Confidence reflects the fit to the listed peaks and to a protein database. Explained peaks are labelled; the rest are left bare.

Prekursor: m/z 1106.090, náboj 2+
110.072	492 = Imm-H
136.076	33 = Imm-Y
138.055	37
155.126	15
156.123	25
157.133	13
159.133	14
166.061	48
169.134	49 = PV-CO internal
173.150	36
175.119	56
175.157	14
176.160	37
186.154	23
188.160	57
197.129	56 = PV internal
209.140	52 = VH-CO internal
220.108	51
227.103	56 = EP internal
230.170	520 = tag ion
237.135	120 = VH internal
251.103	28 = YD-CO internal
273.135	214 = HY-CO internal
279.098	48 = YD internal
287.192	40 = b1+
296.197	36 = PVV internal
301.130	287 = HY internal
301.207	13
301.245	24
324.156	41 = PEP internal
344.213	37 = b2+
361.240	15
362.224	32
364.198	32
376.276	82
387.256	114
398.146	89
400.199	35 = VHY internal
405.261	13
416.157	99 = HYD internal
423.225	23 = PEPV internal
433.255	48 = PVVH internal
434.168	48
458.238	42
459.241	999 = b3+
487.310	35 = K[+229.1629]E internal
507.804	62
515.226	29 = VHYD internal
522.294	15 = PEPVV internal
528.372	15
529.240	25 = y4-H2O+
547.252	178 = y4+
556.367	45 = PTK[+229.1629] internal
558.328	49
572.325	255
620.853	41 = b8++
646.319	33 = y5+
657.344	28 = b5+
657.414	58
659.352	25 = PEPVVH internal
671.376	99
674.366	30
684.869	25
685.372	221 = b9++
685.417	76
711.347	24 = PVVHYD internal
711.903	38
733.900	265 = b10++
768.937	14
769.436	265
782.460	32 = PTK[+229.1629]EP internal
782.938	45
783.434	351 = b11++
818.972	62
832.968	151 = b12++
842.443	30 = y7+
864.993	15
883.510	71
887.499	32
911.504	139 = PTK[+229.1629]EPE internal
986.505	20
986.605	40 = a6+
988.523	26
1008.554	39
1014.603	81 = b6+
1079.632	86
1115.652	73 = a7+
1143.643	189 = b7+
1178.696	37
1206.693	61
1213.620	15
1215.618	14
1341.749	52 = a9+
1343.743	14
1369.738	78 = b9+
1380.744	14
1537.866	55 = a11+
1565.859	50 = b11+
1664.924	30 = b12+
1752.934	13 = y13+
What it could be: {"[+229.1629]-GGDPTK[+229.1629]EPEPVVHYDI": 0.99}
Modified residues: a TMT 6/10/11-plex tag on the N-terminus and a TMT 6/10/11-plex tag on K6
Chemical formula: C94[13C]8H157N21[15N]2O31
Theoretical neutral mass: 2210.1625 Da
Backbone bonds with an ion: 11 of 15
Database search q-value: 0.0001
Source protein: NADH dehydrogenase [ubiquinone] 1 beta subcomplex subunit 8, mitochondrial (Ndufb8, Q9D6J5)
Protein's organism: Mus musculus
Precursor neutral mass: 2210.165 Da
Residues the ladder does not order: P4-T5, H13-I16

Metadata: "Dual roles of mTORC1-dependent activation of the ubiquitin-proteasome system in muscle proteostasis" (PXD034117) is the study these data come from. Organism of origin: Mus musculus. The sample: material: skeletal muscle. The proteins had been digested by trypsin. Data acquired on Q Exactive HF.